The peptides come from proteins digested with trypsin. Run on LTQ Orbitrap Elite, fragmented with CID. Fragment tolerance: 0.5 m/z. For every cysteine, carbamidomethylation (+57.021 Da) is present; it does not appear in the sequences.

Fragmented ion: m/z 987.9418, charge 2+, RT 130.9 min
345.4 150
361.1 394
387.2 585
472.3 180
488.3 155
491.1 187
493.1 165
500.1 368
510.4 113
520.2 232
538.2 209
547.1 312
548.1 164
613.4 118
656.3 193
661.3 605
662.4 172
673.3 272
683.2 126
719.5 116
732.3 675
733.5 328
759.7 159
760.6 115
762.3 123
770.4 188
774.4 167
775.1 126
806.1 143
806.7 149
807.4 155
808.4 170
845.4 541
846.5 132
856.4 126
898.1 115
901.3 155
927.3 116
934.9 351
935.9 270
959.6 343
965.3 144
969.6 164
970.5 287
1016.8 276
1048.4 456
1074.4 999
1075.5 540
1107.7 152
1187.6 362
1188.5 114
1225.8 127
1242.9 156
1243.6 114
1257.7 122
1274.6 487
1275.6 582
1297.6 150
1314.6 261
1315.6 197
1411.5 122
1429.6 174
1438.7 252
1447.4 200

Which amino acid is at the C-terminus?
R, that is, arginine.

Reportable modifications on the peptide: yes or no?
None to report.

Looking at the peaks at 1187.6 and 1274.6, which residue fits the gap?
A residue mass of 87.0, that of serine (S), matches the observed gap of 87.0.

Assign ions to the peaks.
361.1 → y2
661.3 → y5
732.3 → y6
845.4 → y7
959.6 → y8
1074.4 → y9
1187.6 → y10
1274.6 → y11
719.5 → y12^2
538.2 → b5
901.3 → b8
1243.6 → b11
1314.6 → b12
520.2 → b5-H2O
683.2 → b6-H2O
1411.5 → b13-NH3
673.3 → a6
662.4 → y5+i
846.5 → y7+i
1075.5 → y9+i
1188.5 → y10+i
1315.6 → b12+i

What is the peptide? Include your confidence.
YAMGDYSLDNLANGEWR
Confidence: confident, 99%

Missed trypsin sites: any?
Missed sites: 0.